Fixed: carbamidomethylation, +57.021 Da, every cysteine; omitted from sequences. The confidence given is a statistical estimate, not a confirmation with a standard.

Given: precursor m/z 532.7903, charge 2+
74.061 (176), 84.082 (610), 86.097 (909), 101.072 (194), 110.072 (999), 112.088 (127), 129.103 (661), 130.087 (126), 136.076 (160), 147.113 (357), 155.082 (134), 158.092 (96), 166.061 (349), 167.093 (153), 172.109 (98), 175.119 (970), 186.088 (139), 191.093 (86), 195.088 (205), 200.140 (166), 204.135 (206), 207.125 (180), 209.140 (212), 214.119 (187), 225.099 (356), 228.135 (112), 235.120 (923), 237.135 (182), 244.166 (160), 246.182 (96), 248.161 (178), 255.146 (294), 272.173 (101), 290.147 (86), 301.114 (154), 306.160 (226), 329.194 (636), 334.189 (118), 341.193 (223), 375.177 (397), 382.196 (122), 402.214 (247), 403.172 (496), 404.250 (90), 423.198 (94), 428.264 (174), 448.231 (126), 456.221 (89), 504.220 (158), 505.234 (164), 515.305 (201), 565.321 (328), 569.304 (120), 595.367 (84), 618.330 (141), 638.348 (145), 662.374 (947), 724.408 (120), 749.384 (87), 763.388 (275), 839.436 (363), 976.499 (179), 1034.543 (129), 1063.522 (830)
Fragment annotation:
147.113: y1 +K
248.161: y2 +T
404.250: y4 +GV
638.348: y6 +YA
129.103: y1-H2O
130.087: y1-NH3
749.384: y7-NH3
101.072: a1
172.109: a2
74.061: imm(T)
84.082: imm(K-NH3)
136.076: imm(Y)
Possible peptides: {"QAVQYAGVTK": 0.70}
Measured neutral mass: 1063.566 Da

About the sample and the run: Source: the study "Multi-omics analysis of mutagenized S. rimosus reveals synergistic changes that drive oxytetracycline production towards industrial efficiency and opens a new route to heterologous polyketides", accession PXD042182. The sample under study is from Streptomyces rimosus subsp. rimosus. Digestion of the proteins employed trypsin. Instrument of acquisition: Q Exactive HF. Fragment peaks have been charge-reduced to 1+ wherever their charge could be determined.